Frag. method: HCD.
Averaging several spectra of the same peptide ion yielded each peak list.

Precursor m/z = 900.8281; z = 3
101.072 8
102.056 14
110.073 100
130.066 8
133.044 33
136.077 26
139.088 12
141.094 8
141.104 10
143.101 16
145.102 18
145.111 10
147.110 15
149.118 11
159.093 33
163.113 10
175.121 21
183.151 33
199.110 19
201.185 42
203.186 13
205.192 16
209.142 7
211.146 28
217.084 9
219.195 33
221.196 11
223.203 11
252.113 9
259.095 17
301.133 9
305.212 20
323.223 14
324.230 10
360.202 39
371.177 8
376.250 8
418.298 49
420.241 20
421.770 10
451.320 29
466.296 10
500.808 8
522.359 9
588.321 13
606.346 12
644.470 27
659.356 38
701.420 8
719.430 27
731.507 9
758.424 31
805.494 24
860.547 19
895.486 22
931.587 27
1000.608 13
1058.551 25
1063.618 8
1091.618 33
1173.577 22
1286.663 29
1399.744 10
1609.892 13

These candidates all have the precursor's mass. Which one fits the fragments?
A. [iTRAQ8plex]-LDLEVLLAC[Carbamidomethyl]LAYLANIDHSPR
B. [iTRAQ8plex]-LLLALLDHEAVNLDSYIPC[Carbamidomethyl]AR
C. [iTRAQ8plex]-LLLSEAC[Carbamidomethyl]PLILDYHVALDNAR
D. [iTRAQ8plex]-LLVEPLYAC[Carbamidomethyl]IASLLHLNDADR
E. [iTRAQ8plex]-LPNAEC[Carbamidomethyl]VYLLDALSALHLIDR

It is C, [iTRAQ8plex]-LLLSEAC[Carbamidomethyl]PLILDYHVALDNAR.

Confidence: 0.99
Fragment ions: Imm-E (102.056); Imm-H (110.073); Imm-C(cam) (133.044); Imm-Y (136.077); y1 (175.121); int PL-CO (183.151); int PL (211.146); int SE (217.084); int YH (301.133); intact tag (305.212); int PLI (324.230); y3 (360.202); int C[Carbamidomethyl]PL (371.177); b1 (418.298); y5 (588.321); b3 (644.470); y6 (659.356); b4 (731.507); y7 (758.424); b5 (860.547); y8 (895.486); b6 (931.587); y9 (1058.551); a7 (1063.618); b7 (1091.618); y10 (1173.577); y11 (1286.663); y12 (1399.744); y14 (1609.892)